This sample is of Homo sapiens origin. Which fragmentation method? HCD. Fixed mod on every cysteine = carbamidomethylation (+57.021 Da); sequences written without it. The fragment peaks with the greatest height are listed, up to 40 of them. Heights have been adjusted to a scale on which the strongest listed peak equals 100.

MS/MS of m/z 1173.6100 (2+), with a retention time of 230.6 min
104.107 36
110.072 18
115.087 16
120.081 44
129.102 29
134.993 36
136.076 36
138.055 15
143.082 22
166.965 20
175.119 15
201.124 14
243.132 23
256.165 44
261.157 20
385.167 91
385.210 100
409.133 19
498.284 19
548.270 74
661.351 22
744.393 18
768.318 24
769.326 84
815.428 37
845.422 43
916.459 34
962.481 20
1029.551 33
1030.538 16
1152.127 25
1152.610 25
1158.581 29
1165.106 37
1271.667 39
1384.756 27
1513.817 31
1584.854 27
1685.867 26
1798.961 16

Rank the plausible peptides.
1. (carb)-VLEYLTAEILELAGNAARDNK - fairly confident

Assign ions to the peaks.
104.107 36 unknown
110.072 18 unknown
115.087 16 a1
120.081 44 unknown
129.102 29 y1-18
134.993 36 unknown
136.076 36 imm. Y
138.055 15 unknown
143.082 22 b1
166.965 20 unknown
175.119 15 unknown
201.124 14 unknown
243.132 23 LE internal
256.165 44 b2
261.157 20 y2
385.167 91 unknown
385.210 100 b3
409.133 19 unknown
498.284 19 unknown
548.270 74 b4
661.351 22 b5
744.393 18 b6-18
768.318 24 unknown
769.326 84 unknown
815.428 37 b7-18
845.422 43 y8
916.459 34 y9
962.481 20 b8
1029.551 33 y10
1030.538 16 unknown
1152.127 25 unknown
1152.610 25 unknown
1158.581 29 y11
1165.106 37 p-17(2+)
1271.667 39 y12
1384.756 27 y13
1513.817 31 y14
1584.854 27 y15
1685.867 26 y16
1798.961 16 y17

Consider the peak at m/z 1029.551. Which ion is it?
The signal at m/z 1029.551 is annotated y10: the last 10 residues (LAGNAARDNK), charge 1+.